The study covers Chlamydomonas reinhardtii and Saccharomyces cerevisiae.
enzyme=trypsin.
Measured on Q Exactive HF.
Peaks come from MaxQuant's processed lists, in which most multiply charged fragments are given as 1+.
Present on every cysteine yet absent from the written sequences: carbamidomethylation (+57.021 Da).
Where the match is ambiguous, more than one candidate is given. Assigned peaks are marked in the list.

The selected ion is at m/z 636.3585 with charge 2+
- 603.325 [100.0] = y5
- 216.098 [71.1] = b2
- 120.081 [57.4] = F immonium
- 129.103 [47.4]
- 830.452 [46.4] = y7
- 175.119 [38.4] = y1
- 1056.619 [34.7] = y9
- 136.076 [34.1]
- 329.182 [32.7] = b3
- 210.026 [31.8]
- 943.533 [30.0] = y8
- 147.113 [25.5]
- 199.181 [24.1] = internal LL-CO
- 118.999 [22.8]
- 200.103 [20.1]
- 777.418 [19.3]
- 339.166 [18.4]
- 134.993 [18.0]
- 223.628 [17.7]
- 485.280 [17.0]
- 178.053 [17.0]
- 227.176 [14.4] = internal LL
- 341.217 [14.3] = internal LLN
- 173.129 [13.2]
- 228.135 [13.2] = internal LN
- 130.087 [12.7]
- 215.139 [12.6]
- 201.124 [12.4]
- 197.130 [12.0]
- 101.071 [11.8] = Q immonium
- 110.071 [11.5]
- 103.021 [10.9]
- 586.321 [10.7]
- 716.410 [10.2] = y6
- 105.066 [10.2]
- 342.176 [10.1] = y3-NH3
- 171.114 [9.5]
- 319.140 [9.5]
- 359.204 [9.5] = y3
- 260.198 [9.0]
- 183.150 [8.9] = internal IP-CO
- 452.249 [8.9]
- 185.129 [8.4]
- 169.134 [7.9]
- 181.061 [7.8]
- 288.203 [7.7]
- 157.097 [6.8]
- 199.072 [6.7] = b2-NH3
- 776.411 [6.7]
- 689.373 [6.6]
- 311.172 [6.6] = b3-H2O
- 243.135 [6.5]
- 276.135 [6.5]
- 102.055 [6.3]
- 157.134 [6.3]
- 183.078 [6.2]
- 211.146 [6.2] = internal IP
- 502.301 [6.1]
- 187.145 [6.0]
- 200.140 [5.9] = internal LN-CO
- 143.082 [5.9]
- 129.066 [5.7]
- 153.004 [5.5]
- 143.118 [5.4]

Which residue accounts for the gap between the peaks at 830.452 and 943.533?
Between the peaks lies a gap of 113.081, matching leucine or isoleucine (L/I), for which the residue mass is 113.084.

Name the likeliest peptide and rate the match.
SQLLNIPFPSR [secure]

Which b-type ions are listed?
b2 and b3.